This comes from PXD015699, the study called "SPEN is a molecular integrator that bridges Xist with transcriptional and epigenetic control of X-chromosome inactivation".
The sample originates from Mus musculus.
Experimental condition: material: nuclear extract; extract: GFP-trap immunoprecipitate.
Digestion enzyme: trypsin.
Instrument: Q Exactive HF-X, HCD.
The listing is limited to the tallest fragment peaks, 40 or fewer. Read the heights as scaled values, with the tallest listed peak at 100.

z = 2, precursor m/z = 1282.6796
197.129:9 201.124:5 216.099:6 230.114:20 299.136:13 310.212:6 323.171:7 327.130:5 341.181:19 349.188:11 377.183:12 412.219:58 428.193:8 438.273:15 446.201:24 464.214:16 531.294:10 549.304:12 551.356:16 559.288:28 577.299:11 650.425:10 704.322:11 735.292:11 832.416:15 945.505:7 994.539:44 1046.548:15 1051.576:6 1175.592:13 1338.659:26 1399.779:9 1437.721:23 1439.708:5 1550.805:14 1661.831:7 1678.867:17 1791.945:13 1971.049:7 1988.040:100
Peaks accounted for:
704.322 → y6
832.416 → y7
945.505 → y8
1046.548 → y9
1175.592 → y10
1338.659 → y11
1437.721 → y12
1550.805 → y13
1678.867 → y14
1791.945 → y15
994.539 → y17²⁺
230.114 → b3
377.183 → b4
464.214 → b5
577.299 → b6
1661.831 → y14-NH3
1971.049 → y17-NH3
446.201 → b5-H2O
559.288 → b6-H2O
349.188 → a4
549.304 → a6
197.129 → PV internal
201.124 → SI internal
310.212 → IPV internal
438.273 → PVIQ internal
551.356 → PVIQI internal
650.425 → PVIQIV internal
Proposed peptide: TGAFSIPVIQIVYETLKDQQEGK [99%]
Formula: C116H186N28O37 | Monoisotopic mass: 2563.3534 Da | Mass error: -3.4 ppm | Bonds covered: 14 of 22 | Protein: ATP-dependent RNA helicase DDX1 (Ddx1, Q91VR5) | Protein positions: 53-75 | Taxon: Mus musculus